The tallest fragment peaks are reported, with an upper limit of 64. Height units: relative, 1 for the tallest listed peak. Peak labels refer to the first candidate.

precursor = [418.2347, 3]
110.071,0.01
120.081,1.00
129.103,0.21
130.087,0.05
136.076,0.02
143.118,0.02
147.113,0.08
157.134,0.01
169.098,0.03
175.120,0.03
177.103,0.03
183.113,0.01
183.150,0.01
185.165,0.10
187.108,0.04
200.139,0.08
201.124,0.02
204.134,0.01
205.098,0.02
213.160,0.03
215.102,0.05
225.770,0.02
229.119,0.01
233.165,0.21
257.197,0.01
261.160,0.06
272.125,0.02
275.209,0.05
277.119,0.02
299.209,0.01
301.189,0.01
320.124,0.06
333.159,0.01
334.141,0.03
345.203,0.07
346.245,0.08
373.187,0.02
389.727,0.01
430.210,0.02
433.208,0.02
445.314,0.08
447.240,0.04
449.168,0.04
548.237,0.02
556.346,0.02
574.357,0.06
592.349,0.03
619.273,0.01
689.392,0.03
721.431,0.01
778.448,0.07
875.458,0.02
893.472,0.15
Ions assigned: 147.113 y1, 275.209 y2, 346.245 y3, 445.314 y4, 574.357 y5, 721.431 y6, 778.448 y7, 389.727 y7^2, 893.472 y8, 447.240 y8^2, 261.160 b2, 129.103 y1-H2O, 130.087 y1-NH3, 257.197 y2-H2O, 556.346 y5-H2O, 875.458 y8-H2O, 233.165 a2, 177.103 internal GF-CO, 185.165 internal LV-CO, 187.108 internal VD-CO, 200.139 internal AK, 201.124 internal EV-CO, 205.098 internal GF, 213.160 internal LV, 215.102 internal VD, 229.119 internal EV, 272.125 internal VDG, 277.119 internal FE, 299.209 internal VAK, 320.124 internal DGF, 334.141 internal GFE, 433.208 internal GFEV, 449.168 internal DGFE, 120.081 immonium F
Possible sequences:
- FLVDGFEVAKK - 99%
Mods: none
Molecular formula: C60H93N13O16
Intensity explained: 88%
Bonds covered: 9 of 10

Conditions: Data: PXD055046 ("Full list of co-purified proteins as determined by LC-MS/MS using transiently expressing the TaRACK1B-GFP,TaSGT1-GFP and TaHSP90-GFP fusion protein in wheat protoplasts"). Sample: Triticum aestivum. Proteins were cut into peptides with trypsin. Fragmentation method: HCD.